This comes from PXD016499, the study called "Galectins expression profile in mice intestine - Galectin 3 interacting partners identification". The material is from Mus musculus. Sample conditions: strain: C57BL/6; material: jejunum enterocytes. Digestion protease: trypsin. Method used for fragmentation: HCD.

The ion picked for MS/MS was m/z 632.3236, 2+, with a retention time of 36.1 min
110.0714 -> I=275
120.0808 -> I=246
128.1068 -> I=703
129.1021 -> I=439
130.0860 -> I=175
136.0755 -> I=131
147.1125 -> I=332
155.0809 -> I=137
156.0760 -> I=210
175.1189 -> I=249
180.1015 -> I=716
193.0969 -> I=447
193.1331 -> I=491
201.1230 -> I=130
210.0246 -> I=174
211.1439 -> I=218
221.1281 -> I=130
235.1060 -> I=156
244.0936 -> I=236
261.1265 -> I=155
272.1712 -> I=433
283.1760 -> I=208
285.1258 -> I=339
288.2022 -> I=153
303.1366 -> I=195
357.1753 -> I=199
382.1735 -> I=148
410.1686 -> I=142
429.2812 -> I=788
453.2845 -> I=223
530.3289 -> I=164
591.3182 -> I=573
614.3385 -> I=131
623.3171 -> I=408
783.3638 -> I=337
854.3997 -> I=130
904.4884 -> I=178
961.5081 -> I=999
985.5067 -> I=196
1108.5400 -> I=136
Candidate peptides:
- [+42.0106]-IM[+15.9949]GPNYTPGKK (0.99)
Chemical formula: C56H90N14O17S
Theoretical neutral mass: 1262.6329 Da
Precursor error: -0.2 ppm
Share of listed intensity explained: 44%
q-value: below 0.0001
Protein match: Elongation factor 2 (Eef2, P58252)
Residues: 429-439
Taxon: Mus musculus
Stretches of unproven order: P4-Y6, P8-K10
Annotated peaks:
- a_1, 128.11
- y_1-H2O, 129.10
- y_1-NH3, 130.09
- Imm-Y, 136.08
- y_1, 147.11
- PGK internal, 283.18
- b_2-H2O, 285.13
- b_2, 303.14
- y_4, 429.28
- y_5, 530.33
- precursor-H2O++, 623.32
- y_8, 904.49
- y_9, 961.51
- y_10, 1108.54